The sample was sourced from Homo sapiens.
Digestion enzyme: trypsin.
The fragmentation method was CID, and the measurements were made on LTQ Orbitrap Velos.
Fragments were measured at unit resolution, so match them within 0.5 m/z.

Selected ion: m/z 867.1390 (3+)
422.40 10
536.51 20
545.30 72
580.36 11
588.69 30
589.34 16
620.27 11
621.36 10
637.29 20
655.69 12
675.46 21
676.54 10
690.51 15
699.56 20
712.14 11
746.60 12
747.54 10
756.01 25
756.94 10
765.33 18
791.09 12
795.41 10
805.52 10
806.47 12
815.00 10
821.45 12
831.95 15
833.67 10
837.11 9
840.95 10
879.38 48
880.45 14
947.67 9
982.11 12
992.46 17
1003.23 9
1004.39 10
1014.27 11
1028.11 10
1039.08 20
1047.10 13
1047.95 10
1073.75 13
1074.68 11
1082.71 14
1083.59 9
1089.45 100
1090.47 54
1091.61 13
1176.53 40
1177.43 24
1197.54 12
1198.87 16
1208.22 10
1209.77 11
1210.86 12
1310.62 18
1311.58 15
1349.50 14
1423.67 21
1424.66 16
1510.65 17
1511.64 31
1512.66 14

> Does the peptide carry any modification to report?
Yes, this peptide has a SILAC label on K9 and a heavy SILAC label on R23.

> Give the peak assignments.
| m/z | ion |
|---|---|
| 637.29 | y5 |
| 765.33 | y6 |
| 879.38 | y7 |
| 992.46 | y8 |
| 545.30 | y9++ |
| 1176.53 | y10 |
| 588.69 | y10++ |
| 947.67 | y16++ |
| 1208.22 | y21++ |
| 821.45 | b8 |
| 1197.54 | b11 |
| 1310.62 | b12 |
| 655.69 | b12++ |
| 1423.67 | b13 |
| 1510.65 | b14 |
| 756.01 | b14++ |
| 982.11 | b18++ |
| 620.27 | y5-NH3 |
| 815.00 | y14-H2O++ |
| 795.41 | b15-H2O++ |
| 1089.45 | y9 or b20++ |
| 880.45 | y7 13C |
| 1177.43 | y10 13C |
| 1311.58 | b12 13C |
| 1424.66 | b13 13C |

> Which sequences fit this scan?
ALSYASLDK[Label:2H(4)]EDLLSPINQNTLQR[Label:13C(6)] [secure]